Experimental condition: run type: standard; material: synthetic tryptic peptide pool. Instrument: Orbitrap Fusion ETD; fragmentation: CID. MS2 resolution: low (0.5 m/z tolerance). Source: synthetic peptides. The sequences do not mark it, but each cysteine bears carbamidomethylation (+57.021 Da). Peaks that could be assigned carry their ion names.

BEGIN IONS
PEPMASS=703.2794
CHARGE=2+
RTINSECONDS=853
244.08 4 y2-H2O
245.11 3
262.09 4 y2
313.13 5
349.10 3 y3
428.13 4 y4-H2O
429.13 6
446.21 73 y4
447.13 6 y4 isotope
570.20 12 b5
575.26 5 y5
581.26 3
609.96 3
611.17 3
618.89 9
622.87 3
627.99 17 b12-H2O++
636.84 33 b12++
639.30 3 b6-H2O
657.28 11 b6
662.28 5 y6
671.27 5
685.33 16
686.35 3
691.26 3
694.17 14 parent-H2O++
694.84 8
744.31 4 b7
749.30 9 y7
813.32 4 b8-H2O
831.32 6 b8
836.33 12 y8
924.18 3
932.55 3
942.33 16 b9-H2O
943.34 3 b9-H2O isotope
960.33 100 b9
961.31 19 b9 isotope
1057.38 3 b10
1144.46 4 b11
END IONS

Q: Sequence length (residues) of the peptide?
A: Number of residues: 13.

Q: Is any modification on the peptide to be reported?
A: Yes, the peptide has oxidation on M3.

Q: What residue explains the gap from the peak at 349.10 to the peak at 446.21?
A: The distance between the peaks is 97.11, which fits the residue mass of proline (P), 97.05.

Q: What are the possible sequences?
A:
  GHM(+15.99)DLSSSEPSQD, 0.99

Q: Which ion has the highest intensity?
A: Peak m/z 960.33 -> b9: the first 9 residues (GHMDLSSSE), charge 1+.

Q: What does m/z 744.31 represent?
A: For m/z 744.31, the assignment is b7: the first 7 residues (GHMDLSS), charge 1+.